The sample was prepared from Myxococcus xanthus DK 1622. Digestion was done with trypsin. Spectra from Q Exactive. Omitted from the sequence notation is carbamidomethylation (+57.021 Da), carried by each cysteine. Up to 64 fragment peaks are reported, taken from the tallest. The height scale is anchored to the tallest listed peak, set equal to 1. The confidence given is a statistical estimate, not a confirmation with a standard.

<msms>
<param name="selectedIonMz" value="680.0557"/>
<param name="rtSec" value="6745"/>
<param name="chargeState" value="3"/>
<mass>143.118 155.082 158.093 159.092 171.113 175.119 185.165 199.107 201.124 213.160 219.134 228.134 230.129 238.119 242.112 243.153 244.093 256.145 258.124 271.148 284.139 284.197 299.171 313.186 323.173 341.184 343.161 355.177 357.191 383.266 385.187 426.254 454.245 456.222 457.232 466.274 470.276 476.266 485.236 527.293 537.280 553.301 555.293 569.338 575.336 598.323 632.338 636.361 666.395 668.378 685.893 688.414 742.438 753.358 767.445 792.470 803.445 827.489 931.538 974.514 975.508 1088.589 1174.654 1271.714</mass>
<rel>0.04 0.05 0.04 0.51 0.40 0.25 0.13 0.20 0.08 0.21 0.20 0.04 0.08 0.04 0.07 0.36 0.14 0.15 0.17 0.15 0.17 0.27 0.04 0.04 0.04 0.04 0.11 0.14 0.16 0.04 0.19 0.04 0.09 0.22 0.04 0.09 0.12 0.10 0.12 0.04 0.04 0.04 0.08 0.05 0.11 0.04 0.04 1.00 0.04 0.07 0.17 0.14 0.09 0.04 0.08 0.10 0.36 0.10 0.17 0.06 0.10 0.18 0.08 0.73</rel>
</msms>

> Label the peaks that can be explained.
175.119 [y1], 476.266 [y4], 575.336 [y5], 688.414 [y6], 803.445 [y7], 931.538 [y8], 466.274 [y8++], 1174.654 [y11], 1271.714 [y12], 636.361 [y12++], 685.893 [y13++], 742.438 [y14++], 827.489 [y16++], 199.107 [b2], 385.187 [b3], 456.222 [b4], 555.293 [b5], 668.378 [b6], 767.445 [b7], 158.093 [y1-NH3], 537.280 [b5-H2O], 171.113 [a2], 357.191 [a3], 155.082 [int. PG], 185.165 [int. VL-CO], 213.160 [int. VL], 230.129 [int. WA-CO], 242.112 [int. PGS], 256.145 [int. PW-CO], 258.124 [int. WA], 284.139 [int. PW], 284.197 [int. AVL], 341.184 [int. VPGS], 355.177 [int. PWA], 383.266 [int. AVLV], 454.245 [int. PWAV], 470.276 [int. WAVL], 666.395 [int. PWAVLV], 159.092 [imm(W)]

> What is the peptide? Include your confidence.
TPWAVLVPGSVKDIVAMVR
Certainty: 0.99

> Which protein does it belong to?
Oxygen-dependent FAD-linked oxidoreductase (MXAN_6144, Q1CZ98), residues 67 to 85.